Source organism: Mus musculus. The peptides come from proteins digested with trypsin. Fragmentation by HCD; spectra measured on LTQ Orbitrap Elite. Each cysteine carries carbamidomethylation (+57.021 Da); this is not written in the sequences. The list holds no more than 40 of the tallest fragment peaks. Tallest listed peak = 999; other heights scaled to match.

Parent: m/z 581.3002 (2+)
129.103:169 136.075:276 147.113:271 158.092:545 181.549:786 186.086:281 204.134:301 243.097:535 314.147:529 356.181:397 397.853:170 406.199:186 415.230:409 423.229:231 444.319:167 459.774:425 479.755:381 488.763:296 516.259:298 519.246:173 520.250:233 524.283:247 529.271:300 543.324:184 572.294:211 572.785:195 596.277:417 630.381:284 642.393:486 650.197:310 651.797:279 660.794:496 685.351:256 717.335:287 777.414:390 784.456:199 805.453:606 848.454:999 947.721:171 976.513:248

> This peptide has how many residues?
11 residues.

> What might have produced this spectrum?
NAQAM[+15.9949]ADALLK, probability 99%

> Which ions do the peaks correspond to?
129.103 is y1-H2O | 147.113 is y1 | 158.092 is a2 | 186.086 is b2 | 314.147 is b3 | 444.319 is y4 | 479.755 is y9-H2O²⁺ | 488.763 is y9²⁺ | 524.283 is y10²⁺ | 572.294 is precursor-H2O²⁺ | 572.785 is precursor-NH3²⁺ | 630.381 is y6 | 777.414 is y7 | 784.456 is y8-CH4SO | 848.454 is y8 | 976.513 is y9

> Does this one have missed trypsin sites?
Missed sites: 0.